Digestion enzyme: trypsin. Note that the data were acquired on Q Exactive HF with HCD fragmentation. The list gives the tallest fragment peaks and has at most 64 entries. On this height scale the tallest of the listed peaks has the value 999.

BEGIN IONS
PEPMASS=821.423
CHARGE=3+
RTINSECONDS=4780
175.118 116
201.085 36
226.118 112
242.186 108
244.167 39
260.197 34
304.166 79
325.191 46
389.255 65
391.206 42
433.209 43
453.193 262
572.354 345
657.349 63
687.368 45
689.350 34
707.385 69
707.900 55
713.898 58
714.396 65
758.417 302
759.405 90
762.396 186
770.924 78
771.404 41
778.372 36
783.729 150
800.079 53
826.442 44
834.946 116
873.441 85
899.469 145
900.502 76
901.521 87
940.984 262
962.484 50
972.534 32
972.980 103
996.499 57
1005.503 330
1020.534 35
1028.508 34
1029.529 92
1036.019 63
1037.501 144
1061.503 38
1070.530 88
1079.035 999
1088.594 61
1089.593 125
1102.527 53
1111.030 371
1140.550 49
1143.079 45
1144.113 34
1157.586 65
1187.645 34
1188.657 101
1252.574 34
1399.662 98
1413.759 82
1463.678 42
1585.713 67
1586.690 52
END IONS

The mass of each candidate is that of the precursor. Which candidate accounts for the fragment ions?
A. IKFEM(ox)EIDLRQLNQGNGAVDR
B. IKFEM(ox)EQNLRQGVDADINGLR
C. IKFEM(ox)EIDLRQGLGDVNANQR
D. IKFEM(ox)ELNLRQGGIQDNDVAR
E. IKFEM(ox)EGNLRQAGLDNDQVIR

Answer: B
The counts of b and y ions that match are 8 for A, 17 for B, 8 for C, 8 for D and 9 for E.

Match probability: 0.99
Peak assignments: 175.118 [y1], 242.186 [b2], 389.255 [b3], 572.354 [y5], 657.349 [y12²⁺], 687.368 [y6], 713.898 [y13²⁺], 714.396 [y13²⁺ 13C], 758.417 [y7], 762.396 [y14-NH3²⁺], 770.924 [y14²⁺], 783.729 [y20³⁺], 826.442 [y15-NH3²⁺], 834.946 [y15²⁺], 873.441 [y8], 899.469 [y16²⁺], 940.984 [y17-CH4SO²⁺], 972.980 [y17²⁺], 1005.503 [y18-CH4SO²⁺], 1028.508 [y18-H2O²⁺], 1029.529 [y10], 1037.501 [y18²⁺], 1079.035 [b19-H2O²⁺], 1102.527 [y19-NH3²⁺], 1111.030 [y19²⁺], 1140.550 [y11-NH3], 1157.586 [y11]